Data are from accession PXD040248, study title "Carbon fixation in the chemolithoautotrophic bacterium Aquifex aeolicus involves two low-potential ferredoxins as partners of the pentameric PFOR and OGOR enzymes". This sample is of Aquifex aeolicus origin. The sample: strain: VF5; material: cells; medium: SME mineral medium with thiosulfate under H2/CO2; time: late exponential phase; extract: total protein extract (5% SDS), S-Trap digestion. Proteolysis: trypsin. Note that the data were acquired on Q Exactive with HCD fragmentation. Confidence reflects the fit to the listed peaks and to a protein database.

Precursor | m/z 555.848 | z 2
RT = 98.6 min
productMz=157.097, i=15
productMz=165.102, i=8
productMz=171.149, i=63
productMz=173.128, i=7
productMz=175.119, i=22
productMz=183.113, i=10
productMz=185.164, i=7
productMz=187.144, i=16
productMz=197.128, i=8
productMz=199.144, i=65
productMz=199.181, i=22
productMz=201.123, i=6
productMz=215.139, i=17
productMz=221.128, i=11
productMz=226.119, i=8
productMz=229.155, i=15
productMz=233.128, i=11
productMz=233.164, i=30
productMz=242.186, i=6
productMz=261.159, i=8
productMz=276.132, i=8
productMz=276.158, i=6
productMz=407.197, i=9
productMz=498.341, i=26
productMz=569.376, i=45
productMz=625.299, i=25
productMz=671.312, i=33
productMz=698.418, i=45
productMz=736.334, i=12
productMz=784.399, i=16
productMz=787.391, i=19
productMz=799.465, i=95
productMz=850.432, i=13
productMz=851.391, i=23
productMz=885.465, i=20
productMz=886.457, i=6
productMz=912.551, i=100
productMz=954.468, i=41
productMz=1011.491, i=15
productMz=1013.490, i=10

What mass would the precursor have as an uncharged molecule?
1109.681 Da, the result of (m/z minus 1.00728) times 2.

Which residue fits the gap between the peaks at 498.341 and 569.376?
Here the gap is 71.035, a match for alanine (A) with its residue mass of 71.037.

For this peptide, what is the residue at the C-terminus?
The residue is arginine (R).

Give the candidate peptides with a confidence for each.
1) VVITEAPLLR 99%

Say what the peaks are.
* 171.149 = a2
* 175.119 = y1
* 187.144 = int. IT-CO
* 197.128 = int. IT-H2O
* 199.144 = b2
* 215.139 = int. IT
* 498.341 = y4
* 569.376 = y5
* 698.418 = y6
* 799.465 = y7
* 912.551 = y8

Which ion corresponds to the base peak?
For m/z 912.551, the assignment is y8: the last 8 residues (ITEAPLLR), charge 1+.